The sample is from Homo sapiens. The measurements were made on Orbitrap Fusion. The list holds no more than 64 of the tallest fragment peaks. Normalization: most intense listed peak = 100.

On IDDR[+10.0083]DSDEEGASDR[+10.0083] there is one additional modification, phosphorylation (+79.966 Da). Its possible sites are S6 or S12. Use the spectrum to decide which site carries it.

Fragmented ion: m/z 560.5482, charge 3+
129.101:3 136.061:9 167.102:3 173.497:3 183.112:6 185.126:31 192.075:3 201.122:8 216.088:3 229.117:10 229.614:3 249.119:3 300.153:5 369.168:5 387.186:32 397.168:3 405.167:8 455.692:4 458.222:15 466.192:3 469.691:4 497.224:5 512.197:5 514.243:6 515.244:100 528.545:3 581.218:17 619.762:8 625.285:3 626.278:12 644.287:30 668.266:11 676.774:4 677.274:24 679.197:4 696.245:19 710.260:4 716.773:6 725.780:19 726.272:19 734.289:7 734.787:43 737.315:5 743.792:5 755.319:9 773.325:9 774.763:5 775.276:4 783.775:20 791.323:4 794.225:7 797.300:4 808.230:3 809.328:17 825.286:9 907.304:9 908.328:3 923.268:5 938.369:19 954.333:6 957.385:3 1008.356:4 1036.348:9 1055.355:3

Site: S6. Peptide: IDDR[+10.0083]DS[+79.9663]DEEGASDR[+10.0083]. The modification must be on S6, not on S12, to fit y3 at 387.186, y5 at 515.244 and y6 at 644.287.

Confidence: firm, 99%
Explained peaks: 515.244 y5, 734.787 y13-98^2, 387.186 y3, 185.126 y1, 644.287 y6, 677.274 y12-98^2, 783.775 y13^2, 938.369 b8-98, 809.328 b7-98, 458.222 y4, 626.278 y6-18, 229.117 b2, 907.304 b7, 755.319 y7-18, 773.325 y7, 1036.348 b8, 201.122 a2, 619.762 y11-98^2, 405.167 b7-98^2, 774.763 y13-18^2, 300.153 y2, 512.197 internal DDR[+10.0083]D, 775.276 y13-18^2 iso1, 469.691 b8-98^2, 1008.356 a8, 1055.355 y9, 397.168 internal DDR[+10.0083], 625.285 b5, 957.385 y9-98, 249.119 y5-18^2, 229.614 y4^2